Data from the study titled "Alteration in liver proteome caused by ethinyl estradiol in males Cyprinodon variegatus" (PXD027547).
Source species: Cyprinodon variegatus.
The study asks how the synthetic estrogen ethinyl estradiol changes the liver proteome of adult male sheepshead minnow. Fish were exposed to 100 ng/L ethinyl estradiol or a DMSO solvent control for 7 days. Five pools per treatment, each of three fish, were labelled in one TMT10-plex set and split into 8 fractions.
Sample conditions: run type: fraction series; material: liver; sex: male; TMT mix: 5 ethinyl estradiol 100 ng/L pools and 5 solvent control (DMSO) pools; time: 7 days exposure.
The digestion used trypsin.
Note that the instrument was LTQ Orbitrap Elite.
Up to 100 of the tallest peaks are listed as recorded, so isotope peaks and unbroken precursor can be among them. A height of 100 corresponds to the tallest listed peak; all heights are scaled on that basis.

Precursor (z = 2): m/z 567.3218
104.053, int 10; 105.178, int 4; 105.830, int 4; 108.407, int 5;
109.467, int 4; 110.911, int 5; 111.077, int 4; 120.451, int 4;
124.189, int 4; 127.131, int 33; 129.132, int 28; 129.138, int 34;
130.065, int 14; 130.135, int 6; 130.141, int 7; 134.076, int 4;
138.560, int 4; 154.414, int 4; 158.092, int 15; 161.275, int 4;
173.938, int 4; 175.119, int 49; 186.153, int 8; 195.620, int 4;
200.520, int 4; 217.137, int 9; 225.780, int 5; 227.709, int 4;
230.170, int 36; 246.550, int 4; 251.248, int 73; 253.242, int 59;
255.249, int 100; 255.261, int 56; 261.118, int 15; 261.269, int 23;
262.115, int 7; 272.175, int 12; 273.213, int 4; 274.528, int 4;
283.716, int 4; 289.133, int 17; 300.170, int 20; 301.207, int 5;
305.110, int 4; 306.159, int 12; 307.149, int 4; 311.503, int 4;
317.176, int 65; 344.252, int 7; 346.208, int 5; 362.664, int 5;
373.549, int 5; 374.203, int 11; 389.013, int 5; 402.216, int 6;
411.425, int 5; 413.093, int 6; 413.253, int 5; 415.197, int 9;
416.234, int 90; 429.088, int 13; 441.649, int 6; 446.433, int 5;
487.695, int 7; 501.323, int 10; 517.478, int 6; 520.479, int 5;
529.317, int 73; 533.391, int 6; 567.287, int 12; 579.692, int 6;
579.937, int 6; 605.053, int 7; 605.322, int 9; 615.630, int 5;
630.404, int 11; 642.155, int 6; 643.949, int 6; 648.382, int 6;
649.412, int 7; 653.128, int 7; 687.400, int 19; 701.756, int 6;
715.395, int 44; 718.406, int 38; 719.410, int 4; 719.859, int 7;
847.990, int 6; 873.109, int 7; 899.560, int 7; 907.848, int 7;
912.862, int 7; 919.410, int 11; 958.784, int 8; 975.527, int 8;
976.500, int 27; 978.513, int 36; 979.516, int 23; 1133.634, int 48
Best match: (tmt)-ADIWLMR - about even, 50%; or (tmt)-ADLWLMR - about even, 50%
Observed mass: 1132.629 Da
Annotated peaks (first sequence): 175.119 = y1+ | 306.159 = y2+ | 605.322 = y4+ | 718.406 = y5+ | 301.207 = b1+ | 416.234 = b2+ | 529.317 = b3+ | 715.395 = b4+ | 158.092 = y1-NH3+ | 289.133 = y2-NH3+ | 402.216 = y3-NH3+ | 273.213 = a1+ | 501.323 = a3+ | 687.400 = a4+ | 1133.634 = p+ | 413.253 = int IWL | 415.197 = int DIW | 104.053 = imm(M) | 230.170 = tag ion | 127.131 = reporter ion | 129.132 = reporter ion | 129.138 = reporter ion | 130.135 = reporter ion | 130.141 = reporter ion | 719.410 = y5+ isotope